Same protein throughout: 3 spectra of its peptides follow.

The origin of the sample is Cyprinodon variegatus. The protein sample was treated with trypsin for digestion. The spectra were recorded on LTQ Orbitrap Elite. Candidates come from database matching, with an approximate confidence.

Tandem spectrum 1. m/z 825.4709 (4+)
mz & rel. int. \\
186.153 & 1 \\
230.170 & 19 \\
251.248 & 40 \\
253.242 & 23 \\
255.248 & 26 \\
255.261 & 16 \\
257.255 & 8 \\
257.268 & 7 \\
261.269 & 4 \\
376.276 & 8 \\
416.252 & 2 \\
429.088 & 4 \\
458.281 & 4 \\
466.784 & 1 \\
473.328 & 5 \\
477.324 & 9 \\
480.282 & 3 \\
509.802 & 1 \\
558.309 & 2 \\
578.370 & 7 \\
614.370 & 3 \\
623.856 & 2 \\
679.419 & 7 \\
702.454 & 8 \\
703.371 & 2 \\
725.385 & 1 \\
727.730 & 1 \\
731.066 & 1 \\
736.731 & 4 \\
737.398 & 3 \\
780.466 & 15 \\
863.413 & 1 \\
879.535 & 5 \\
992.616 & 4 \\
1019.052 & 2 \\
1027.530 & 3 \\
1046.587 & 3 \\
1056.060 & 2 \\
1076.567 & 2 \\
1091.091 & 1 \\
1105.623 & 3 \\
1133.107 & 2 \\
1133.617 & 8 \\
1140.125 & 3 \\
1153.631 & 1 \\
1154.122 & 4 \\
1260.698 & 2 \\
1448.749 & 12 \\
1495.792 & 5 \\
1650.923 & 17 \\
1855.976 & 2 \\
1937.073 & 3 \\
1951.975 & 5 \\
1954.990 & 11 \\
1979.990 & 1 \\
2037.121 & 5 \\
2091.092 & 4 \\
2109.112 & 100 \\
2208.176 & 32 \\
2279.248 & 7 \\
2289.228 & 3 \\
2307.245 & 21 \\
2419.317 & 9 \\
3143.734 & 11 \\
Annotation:
376.276	y(1)
477.324	y(2)
578.370	y(3)
679.419	y(4)
780.466	y(5)
879.535	y(6)
992.616	y(7)
702.454	b(2)
416.252	b(3)^2
480.282	b(4)^2
1046.587	b(5)
1133.617	b(6)
623.856	b(7)^2
1937.073	b(11)
2109.112	b(13)
2208.176	b(14)
736.731	b(14)^3
2307.245	b(15)
1154.122	b(15)^2
558.309	b(6)-18^2
2091.092	b(13)-18
2289.228	b(15)-18
1105.623	a(6)
2279.248	a(15)
230.170	tag ion
Top candidate: (+229.16)-K(+229.16)DEQSSLSDMK(+229.16)GDVVLVTTTTK(+229.16), very strong

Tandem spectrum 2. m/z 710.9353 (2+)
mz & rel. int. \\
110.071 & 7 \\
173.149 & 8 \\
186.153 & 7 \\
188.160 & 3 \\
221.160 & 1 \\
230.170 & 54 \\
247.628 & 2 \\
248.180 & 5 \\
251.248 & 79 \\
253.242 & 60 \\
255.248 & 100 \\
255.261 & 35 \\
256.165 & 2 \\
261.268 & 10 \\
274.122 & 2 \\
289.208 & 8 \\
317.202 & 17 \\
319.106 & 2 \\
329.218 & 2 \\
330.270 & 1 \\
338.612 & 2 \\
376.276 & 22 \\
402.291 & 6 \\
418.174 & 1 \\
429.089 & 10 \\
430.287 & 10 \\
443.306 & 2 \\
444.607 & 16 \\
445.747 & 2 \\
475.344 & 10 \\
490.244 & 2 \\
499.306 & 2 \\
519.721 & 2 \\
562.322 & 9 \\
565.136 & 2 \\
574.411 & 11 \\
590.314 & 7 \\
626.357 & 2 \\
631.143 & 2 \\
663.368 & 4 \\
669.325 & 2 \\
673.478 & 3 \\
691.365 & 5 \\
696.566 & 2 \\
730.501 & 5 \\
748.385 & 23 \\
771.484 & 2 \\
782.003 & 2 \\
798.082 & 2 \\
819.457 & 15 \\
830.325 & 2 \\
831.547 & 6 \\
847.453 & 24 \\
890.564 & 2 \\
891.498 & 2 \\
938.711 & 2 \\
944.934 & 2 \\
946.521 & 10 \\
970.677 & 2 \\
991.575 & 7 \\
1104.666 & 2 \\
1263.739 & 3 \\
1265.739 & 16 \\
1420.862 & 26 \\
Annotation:
376.276	y(1)
475.344	y(2)
574.411	y(3)
673.478	y(4)
730.501	y(5)
831.547	y(6)
991.575	y(7)
1104.666	y(8)
317.202	b(1)
430.287	b(2)
590.314	b(3)
691.365	b(4)
748.385	b(5)
847.453	b(6)
946.521	b(7)
289.208	a(1)
402.291	a(2)
562.322	a(3)
663.368	a(4)
819.457	a(6)
1420.862	parent
256.165	int. GVV
319.106	int. C(+57.02)TG
418.174	int. C(+57.02)TGV
230.170	tag ion
Top candidate: (+229.16)-SLC(+57.02)TGVVVK(+229.16), very strong

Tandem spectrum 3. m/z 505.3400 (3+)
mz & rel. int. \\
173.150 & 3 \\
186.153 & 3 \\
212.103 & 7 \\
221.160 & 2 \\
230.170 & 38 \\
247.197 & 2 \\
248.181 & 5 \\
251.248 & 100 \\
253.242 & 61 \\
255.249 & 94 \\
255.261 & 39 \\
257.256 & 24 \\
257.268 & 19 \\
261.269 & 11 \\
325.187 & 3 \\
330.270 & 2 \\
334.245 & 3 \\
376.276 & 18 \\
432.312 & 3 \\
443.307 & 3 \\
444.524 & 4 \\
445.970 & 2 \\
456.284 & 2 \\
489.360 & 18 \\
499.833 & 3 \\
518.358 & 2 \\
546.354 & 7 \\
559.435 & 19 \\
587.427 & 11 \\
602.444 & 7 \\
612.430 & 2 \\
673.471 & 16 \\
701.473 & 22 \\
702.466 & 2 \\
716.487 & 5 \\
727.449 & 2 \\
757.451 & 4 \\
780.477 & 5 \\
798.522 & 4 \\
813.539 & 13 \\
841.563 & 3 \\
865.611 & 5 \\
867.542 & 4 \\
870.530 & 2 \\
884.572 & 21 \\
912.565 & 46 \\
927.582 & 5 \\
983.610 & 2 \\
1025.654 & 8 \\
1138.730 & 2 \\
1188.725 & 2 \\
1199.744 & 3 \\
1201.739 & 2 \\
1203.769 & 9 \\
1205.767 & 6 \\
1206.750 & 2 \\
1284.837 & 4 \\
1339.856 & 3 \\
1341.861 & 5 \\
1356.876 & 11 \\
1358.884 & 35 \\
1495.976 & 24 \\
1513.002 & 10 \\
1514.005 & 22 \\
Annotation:
376.276	y(1)
489.360	y(2)
602.444	y(3)
716.487	y(4)
813.539	y(5)
927.582	y(6)
587.427	b(1)
701.473	b(2)
798.522	b(3)
912.565	b(4)
1025.654	b(5)
1138.730	b(6)
559.435	a(1)
673.471	a(2)
884.572	a(4)
1514.005	parent
325.187	int. PNI
230.170	tag ion
Top candidate: (+229.16)-K(+229.16)NPNILK(+229.16), very strong

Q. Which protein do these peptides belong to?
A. Amine oxidase (A0A3Q2EIN7).

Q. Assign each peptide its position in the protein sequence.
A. KNPNILK (180-186), KDEQSSLSDMKGDVVLVTTTTK (322-343), SLCTGVVVK (456-464).

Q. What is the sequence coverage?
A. 38/533 residues (7%).